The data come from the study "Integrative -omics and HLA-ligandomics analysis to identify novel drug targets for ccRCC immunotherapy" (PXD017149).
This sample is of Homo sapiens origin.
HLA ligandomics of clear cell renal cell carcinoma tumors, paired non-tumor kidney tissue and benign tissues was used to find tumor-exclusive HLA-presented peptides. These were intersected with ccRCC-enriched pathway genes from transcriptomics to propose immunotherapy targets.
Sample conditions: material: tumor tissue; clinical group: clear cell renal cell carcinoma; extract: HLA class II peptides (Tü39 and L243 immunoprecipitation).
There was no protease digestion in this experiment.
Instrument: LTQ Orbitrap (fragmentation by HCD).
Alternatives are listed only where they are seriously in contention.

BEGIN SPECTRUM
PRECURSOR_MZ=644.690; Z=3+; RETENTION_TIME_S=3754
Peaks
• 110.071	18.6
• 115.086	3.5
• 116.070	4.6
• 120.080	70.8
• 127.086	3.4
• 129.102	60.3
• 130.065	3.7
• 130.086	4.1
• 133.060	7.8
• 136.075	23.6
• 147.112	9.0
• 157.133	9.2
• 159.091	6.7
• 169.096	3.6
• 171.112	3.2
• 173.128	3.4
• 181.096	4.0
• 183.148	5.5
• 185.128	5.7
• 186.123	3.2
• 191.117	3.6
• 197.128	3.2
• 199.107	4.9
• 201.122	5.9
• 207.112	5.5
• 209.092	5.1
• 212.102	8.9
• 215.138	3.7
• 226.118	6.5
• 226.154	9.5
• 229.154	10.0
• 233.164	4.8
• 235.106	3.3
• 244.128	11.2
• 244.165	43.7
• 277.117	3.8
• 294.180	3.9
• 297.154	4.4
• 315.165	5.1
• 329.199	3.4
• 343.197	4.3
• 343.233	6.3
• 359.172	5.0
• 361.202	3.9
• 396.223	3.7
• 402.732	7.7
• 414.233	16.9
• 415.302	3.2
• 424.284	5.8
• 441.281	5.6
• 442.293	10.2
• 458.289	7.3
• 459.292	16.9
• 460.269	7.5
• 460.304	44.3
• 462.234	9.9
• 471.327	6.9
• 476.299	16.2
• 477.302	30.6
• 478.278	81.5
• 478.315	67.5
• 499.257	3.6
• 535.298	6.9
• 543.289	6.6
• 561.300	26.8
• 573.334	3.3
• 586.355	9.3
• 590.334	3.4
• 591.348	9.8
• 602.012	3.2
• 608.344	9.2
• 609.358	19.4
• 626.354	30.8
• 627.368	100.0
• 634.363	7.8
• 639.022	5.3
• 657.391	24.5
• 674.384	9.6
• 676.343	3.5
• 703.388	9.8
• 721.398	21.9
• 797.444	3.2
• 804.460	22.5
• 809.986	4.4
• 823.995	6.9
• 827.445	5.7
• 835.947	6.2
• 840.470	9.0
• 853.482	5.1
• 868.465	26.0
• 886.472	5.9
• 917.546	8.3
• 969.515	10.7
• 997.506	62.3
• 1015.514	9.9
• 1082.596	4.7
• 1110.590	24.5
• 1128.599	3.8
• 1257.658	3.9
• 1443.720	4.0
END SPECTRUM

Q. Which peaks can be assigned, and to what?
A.
imm. F: 120.08
y1-H2O: 129.10
y1-NH3: 130.09
y1: 147.11
a2: 199.11
b2-H2O: 209.09
y2-H2O: 226.15
y2: 244.17
internal ADK: 315.17
y6(2+): 329.20
internal DKV: 343.20
y3: 343.23
b7-H2O(2+): 361.20
y7(2+): 402.73
internal ADKV: 414.23
internal FADK: 462.23
y4: 471.33
b9-H2O(2+): 499.26
b5-H2O: 535.30
y5: 586.36
b6-H2O: 634.36
y6: 657.39
b7-H2O: 721.40
y7: 804.46
b15-H2O(2+): 835.95
y15(2+): 853.48
b8-H2O: 868.47
b8: 886.47
y8: 917.55
b9-H2O: 997.51
b9: 1015.51
b10-H2O: 1110.59
b10: 1128.60
b11-H2O: 1257.66
b13-H2O: 1443.72

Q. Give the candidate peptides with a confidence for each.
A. EPLGRVSFELFADKVPK
Est. probability: 99%

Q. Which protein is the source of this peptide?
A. Peptidyl-prolyl cis-trans isomerase A (PPIA, P62937), residues 15 to 31.

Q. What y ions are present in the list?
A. y1, y2, y3, y4, y5, y6, y7, y8 and y15.